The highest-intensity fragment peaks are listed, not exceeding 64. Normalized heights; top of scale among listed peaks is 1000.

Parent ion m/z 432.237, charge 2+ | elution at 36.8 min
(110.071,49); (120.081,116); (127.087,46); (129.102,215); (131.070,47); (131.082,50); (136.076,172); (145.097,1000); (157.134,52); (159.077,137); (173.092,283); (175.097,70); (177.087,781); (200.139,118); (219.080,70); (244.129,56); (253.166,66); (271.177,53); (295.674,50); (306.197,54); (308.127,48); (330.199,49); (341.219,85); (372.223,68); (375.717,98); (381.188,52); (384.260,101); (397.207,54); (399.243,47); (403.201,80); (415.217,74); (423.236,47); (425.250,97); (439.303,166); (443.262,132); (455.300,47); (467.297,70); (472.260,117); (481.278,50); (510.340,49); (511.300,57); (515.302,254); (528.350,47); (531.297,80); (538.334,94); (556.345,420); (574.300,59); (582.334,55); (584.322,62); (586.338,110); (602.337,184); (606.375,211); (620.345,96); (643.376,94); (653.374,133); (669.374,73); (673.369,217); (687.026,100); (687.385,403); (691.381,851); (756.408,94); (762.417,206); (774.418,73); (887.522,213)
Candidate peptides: {"TAAKALMSA": "99%"}
Modified residues: none
Elemental formula: C36H66N10O12S
Calculated monoisotopic mass: 862.4582 Da
Measured neutral mass: 862.459 Da
Order taken from the database: none
Fragment annotation:
- a2, 145.097
- y7, 691.381
- y2, 177.087
- b6, 556.345
- b7, 687.385
- b2, 173.092
- y7-H2O, 673.369
- y8, 762.417
- y6-H2O, 602.337
- y2-H2O, 159.077
- b5, 443.262
- internal AK, 200.139
- internal AKAL, 384.260
- b5-H2O, 425.250
- y6, 620.345
- b8-H2O, 756.408
- b6-H2O, 538.334
- y4-H2O, 403.201
- b7-H2O, 669.374
- b8, 774.418
- internal MS, 219.080
- b4, 372.223
- b3, 244.129
- internal AAK, 271.177
- y3, 308.127
- a6, 528.350
- precursor-H2O 2+, 423.236

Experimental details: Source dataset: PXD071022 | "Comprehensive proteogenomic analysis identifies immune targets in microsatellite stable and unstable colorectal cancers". Biological source: Homo sapiens. Sample conditions: material: primary tumor tissue (colon); clinical group: colorectal adenocarcinoma; extract: HLA class I peptides (W6/32 immunoprecipitation). A protease was not used on the sample before the peptides were measured. Data acquired on Orbitrap Ascend.